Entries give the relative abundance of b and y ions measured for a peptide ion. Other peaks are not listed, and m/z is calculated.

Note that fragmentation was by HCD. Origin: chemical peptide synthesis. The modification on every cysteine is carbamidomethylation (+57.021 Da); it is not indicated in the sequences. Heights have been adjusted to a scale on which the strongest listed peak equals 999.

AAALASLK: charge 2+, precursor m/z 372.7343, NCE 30
143.081:669 [b2]
147.113:310 [y1]
214.119:200 [b3]
260.197:230 [y2]
266.179:30 [y5 2+]
327.203:40 [b4]
347.229:260 [y3]
418.266:529 [y4]
485.272:100 [b6]
531.350:450 [y5]
602.387:999 [y6]
673.424:250 [y7]

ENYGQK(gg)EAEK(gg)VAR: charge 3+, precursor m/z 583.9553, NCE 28
175.119:190 [y1]
244.093:350 [b2]
246.156:250 [y2]
294.185:120 [y4 2+]
345.224:390 [y3]
358.706:100 [y5 2+]
394.225:200 [y6 2+]
407.156:60 [b3]
458.746:90 [y7 2+]
579.815:519 [y8 2+]
587.362:310 [y4]
643.844:220 [y9 2+]
672.355:999 [y10 2+]
716.405:380 [y5]
752.855:70 [b11 2+]
753.887:969 [y11 2+]
787.442:360 [y6]
810.908:110 [y12 2+]
916.485:180 [y7]
1158.623:30 [y8]

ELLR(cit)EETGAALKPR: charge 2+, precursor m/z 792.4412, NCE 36
175.119:70 [y1]
243.134:589 [b2]
272.172:420 [y2]
356.218:90 [b3]
400.267:190 [y3]
407.251:40 [y8 2+]
471.772:20 [y9 2+]
513.351:120 [y4]
536.293:70 [y10 2+]
584.388:170 [y5]
614.836:10 [y11 2+]
655.425:100 [y6]
671.378:10 [y12 2+]
712.446:460 [y7]
813.494:549 [y8]
942.537:609 [y9]
1071.579:999 [y10]
1228.664:40 [y11]
1341.749:20 [y12]

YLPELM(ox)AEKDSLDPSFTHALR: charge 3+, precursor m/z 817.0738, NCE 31
175.119:90 [y1]
248.653:30 [y4 2+]
277.155:130 [b2]
288.203:40 [y2]
299.177:30 [y5 2+]
359.240:60 [y3]
372.711:50 [y6 2+]
416.227:40 [y7 2+]
464.754:639 [y8 2+]
496.299:140 [y4]
522.267:60 [y9 2+]
597.347:160 [y5]
679.839:20 [y12 2+]
743.886:40 [y13 2+]
744.415:160 [y6]
808.407:60 [y14 2+]
831.447:150 [y7]
843.926:60 [y15 2+]
917.444:60 [y16 2+]
928.500:999 [y8]
973.986:90 [y17 2+]
1038.507:60 [y18 2+]
1043.527:210 [y9]
1087.033:330 [y19 2+]
1156.611:30 [y10]
1243.643:70 [y11]
1358.670:80 [y12]
1486.765:30 [y13]
1521.714:30 [b13]